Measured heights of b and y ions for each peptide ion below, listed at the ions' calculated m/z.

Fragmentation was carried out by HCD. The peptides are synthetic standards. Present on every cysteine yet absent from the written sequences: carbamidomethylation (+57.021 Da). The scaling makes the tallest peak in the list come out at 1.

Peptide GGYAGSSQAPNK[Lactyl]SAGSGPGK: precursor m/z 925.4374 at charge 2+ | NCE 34
147.113 : 0.034 y1
204.134 : 0.027 y2
278.114 : 0.213 b3
301.187 : 0.166 y3
349.151 : 0.052 b4
358.208 : 0.218 y4
406.172 : 0.032 b5
445.241 : 0.126 y5
502.262 : 0.274 y6
536.275 : 0.101 y11^2+
573.299 : 0.226 y7
660.331 : 0.263 y8
779.332 : 0.063 b9
860.447 : 0.106 y9
974.490 : 0.106 y10
1071.543 : 1.000 y11
1142.580 : 0.300 y12
1270.639 : 0.042 y13
1357.671 : 0.096 y14
1444.703 : 0.062 y15
1501.724 : 0.058 y16

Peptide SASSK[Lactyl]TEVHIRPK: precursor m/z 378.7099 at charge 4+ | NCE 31
147.113 : 1.000 y1
159.076 : 0.856 b2
244.166 : 0.293 y2
246.108 : 0.412 b3
317.656 : 0.015 b6^2+
325.708 : 0.639 y5^2+
375.243 : 0.398 y6^2+
393.900 : 0.093 y9^3+
400.267 : 0.232 y3
422.910 : 0.241 y10^3+
439.764 : 0.306 y7^2+
451.921 : 0.269 y11^3+
490.288 : 0.814 y8^2+
500.241 : 0.008 b9^2+
513.351 : 0.426 y4
533.257 : 0.014 b5
633.862 : 0.294 y10^2+
650.410 : 0.370 y5
677.378 : 0.063 y11^2+
683.360 : 0.003 b12^2+
749.478 : 0.094 y6
878.521 : 0.018 y7
979.568 : 0.025 y8

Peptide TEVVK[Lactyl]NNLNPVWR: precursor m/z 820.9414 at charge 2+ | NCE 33
175.119 : 0.353 y1
231.098 : 1.000 b2
330.166 : 0.632 b3
361.198 : 0.235 y2
429.234 : 0.058 b4
460.267 : 0.041 y3
557.319 : 0.750 y4
629.350 : 0.112 b5
671.362 : 0.351 y5
784.446 : 0.231 y6
898.489 : 0.341 y7
970.520 : 0.024 b8
1012.532 : 0.977 y8
1212.648 : 0.876 y9
1311.717 : 0.475 y10
1410.785 : 0.131 y11
1466.764 : 0.050 b12

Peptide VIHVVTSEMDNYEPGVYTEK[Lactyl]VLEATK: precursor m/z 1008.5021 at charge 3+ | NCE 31
147.113 : 0.445 y1
213.160 : 0.048 b2
248.160 : 0.264 y2
319.198 : 0.204 y3
350.219 : 0.162 b3
433.243 : 0.022 b8^2+
448.240 : 0.327 y4
449.287 : 0.261 b4
548.355 : 0.171 b5
561.324 : 0.143 y5
627.335 : 0.228 y10^2+
649.403 : 0.086 b6
660.393 : 0.266 y6
676.869 : 0.056 y11^2+
694.829 : 0.126 b12^2+
705.380 : 0.163 y12^2+
736.435 : 0.059 b7
753.906 : 1.000 y13^2+
807.877 : 0.078 b14^2+
836.388 : 0.053 b15^2+
860.509 : 0.295 y7
865.478 : 0.212 b8
967.454 : 0.044 b17^2+
989.551 : 0.044 y8
996.518 : 0.191 b9
1082.499 : 0.013 b19^2+
1090.599 : 0.415 y9
1225.588 : 0.243 b11
1232.091 : 0.012 b21^2+
1253.662 : 0.703 y10
1352.731 : 0.026 y11
1388.651 : 0.017 b12
1409.752 : 0.027 y12
1506.805 : 0.568 y13
1517.694 : 0.232 b13
1635.848 : 0.073 y14

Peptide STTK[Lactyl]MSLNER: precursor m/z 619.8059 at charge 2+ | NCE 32
175.119 : 0.262 y1
189.087 : 0.155 b2
304.162 : 0.069 y2
375.184 : 0.039 y6^2+
411.207 : 0.007 b7^2+
418.204 : 0.125 y3
475.242 : 0.095 y7^2+
490.251 : 0.027 b4
525.766 : 0.137 y8^2+
531.289 : 0.108 y4
576.290 : 0.030 y9^2+
618.321 : 0.690 y5
749.361 : 1.000 y6
949.477 : 0.327 y7
1050.525 : 0.312 y8
1151.573 : 0.005 y9

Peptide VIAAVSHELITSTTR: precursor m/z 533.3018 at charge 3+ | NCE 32
175.119 : 0.190 y1
189.111 : 0.016 y3^2+
213.160 : 0.477 b2
232.627 : 0.003 y4^2+
276.167 : 0.029 y2
284.197 : 0.070 b3
355.234 : 0.036 b4
377.214 : 0.050 y3
404.222 : 0.029 b8^2+
454.302 : 0.013 b5
464.246 : 0.162 y4
529.285 : 0.198 y9^2+
541.334 : 0.003 b6
565.294 : 0.410 y5
567.830 : 0.024 b11^2+
572.801 : 0.360 y10^2+
622.336 : 0.110 y11^2+
657.854 : 0.299 y12^2+
661.869 : 0.005 b13^2+
678.378 : 0.165 y6
693.373 : 1.000 y13^2+
749.915 : 0.120 y14^2+
791.462 : 0.243 y7
807.436 : 0.068 b8
920.505 : 0.432 y8
1033.604 : 0.015 b10
1057.564 : 0.096 y9
1144.596 : 0.164 y10
1243.664 : 0.011 y11

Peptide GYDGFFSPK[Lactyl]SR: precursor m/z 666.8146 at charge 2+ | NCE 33
175.119 : 0.197 y1
221.092 : 0.164 b2
262.151 : 0.033 y2
336.119 : 0.173 b3
393.140 : 0.055 b4
462.267 : 0.034 y3
540.209 : 0.023 b5
559.320 : 0.455 y4
646.352 : 0.595 y5
793.420 : 1.000 y6
940.489 : 0.168 y7
997.510 : 0.398 y8
1112.537 : 0.306 y9

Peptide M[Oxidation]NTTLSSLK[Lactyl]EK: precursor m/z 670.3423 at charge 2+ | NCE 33
147.113 : 0.187 y1
262.086 : 0.638 b2
276.155 : 0.165 y2
363.133 : 0.257 b3
464.181 : 0.041 b4
476.271 : 0.357 y3
577.265 : 0.029 b5
589.356 : 0.164 y4
676.388 : 0.377 y5
763.420 : 1.000 y6
876.504 : 0.569 y7
977.551 : 0.737 y8
1078.599 : 0.431 y9
1192.642 : 0.121 y10

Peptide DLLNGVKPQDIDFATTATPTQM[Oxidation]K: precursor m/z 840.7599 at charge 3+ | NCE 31
147.113 : 0.758 y1
229.118 : 1.000 b2
294.148 : 0.165 y2
342.202 : 0.319 b3
361.181 : 0.069 y6^2+
422.207 : 0.132 y3
447.223 : 0.060 y8^2+
456.245 : 0.209 b4
513.267 : 0.139 b5
523.254 : 0.213 y4
540.788 : 0.073 b10^2+
620.307 : 0.718 y5
654.843 : 0.301 b12^2+
721.355 : 0.537 y6
728.378 : 0.241 b13^2+
740.430 : 0.044 b7
763.896 : 0.049 b14^2+
792.392 : 0.710 y7
893.440 : 0.211 y8
954.972 : 0.080 y17^2+
965.541 : 0.093 b9
994.487 : 0.346 y9
1080.568 : 0.225 b10
1114.066 : 0.094 b21^2+
1193.652 : 0.071 b11
1212.593 : 0.006 y11
1308.679 : 0.281 b12
1327.620 : 0.102 y12
1440.704 : 0.019 y13
1455.748 : 0.045 b13
1526.785 : 0.006 b14
1555.731 : 0.038 y14

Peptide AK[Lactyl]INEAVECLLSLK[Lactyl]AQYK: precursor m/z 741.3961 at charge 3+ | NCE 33
147.113 : 0.131 y1
272.160 : 0.371 b2
310.176 : 0.245 y2
314.669 : 0.030 b5^2+
350.187 : 0.066 b6^2+
355.198 : 0.023 y5^2+
385.245 : 0.160 b3
399.721 : 0.113 b7^2+
411.740 : 0.049 y6^2+
438.235 : 0.172 y3
455.256 : 0.032 y7^2+
464.243 : 0.085 b8^2+
499.287 : 0.052 b4
509.272 : 0.457 y4
511.798 : 0.025 y8^2+
600.800 : 0.032 b10^2+
628.330 : 0.205 b5
699.367 : 0.408 b6
709.388 : 0.497 y5
798.436 : 0.284 b7
822.472 : 0.314 y6
892.977 : 0.063 b15^2+
909.504 : 1.000 y7
927.478 : 0.144 b8
957.006 : 0.075 b16^2+
1022.588 : 0.512 y8
1135.672 : 0.139 y9